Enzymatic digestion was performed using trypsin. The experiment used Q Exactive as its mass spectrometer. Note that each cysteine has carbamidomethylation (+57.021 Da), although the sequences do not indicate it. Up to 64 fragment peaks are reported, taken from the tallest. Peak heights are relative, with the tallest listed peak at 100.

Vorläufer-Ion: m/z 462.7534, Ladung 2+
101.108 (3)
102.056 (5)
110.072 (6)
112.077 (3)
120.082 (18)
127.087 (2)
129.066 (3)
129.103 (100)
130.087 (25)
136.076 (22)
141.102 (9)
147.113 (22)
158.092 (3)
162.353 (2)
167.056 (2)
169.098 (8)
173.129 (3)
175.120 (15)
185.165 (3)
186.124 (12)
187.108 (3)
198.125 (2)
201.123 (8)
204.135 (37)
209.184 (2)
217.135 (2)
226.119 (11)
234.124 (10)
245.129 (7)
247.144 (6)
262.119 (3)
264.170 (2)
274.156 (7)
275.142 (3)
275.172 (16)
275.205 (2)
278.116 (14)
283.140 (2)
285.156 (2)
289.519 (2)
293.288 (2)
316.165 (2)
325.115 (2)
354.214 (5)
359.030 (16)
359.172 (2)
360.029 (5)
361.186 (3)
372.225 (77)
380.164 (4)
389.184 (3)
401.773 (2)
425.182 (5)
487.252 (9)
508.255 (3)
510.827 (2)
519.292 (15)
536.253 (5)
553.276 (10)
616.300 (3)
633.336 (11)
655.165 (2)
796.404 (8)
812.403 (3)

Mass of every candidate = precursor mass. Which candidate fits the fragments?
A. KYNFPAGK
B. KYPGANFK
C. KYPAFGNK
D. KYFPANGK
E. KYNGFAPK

A
b and y ions with a match: 9 for A, 4 for B, 3 for C, 5 for D and 4 for E.

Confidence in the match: high, 99%
Labelled peaks: a1 101.108 | Imm-F 120.082 | int(AG) 129.066 | y1-H2O 129.103 | y1-NH3 130.087 | Imm-Y 136.076 | int(PA-CO) 141.102 | y1 147.113 | int(PA) 169.098 | y2-H2O 186.124 | y2-NH3 187.108 | y2 204.135 | int(FP-CO) 217.135 | int(PAG) 226.119 | int(NF-CO) 234.124 | int(FP) 245.129 | int(NF) 262.119 | a2 264.170 | b2-H2O 274.156 | b2-NH3 275.142 | y3 275.172 | int(YN) 278.116 | int(FPA) 316.165 | y4-H2O 354.214 | int(NFP) 359.172 | b6^2 361.186 | y4 372.225 | b3-NH3 389.184 | int(YNF) 425.182 | y5 519.292 | b4-NH3 536.253 | b4 553.276 | y6 633.336 | y7 796.404